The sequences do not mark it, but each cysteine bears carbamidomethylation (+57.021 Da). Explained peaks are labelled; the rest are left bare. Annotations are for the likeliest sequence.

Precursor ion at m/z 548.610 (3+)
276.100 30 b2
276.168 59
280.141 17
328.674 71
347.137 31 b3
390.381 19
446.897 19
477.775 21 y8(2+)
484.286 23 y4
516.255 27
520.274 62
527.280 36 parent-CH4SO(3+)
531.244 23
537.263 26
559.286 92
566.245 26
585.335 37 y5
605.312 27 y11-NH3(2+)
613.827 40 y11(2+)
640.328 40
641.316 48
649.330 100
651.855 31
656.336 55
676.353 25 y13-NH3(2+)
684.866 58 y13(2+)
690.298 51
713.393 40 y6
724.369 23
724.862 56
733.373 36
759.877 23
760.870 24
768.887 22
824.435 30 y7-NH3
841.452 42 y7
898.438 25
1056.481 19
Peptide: M[Oxidation]QAASGQLQQTHLSK
Confidence: near certain, 99%
Formula: C67H114N22O24S; Calculated monoisotopic mass: 1642.8097 Da; Intensity explained: 31%; Backbone bonds with an ion: 8 of 14; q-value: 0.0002; Order taken from the database: M1-Q2, S5-Q7, H12-K15

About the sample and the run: Cleavage enzyme: trypsin. MS instrument: Orbitrap Exploris 480 | fragmentation: HCD.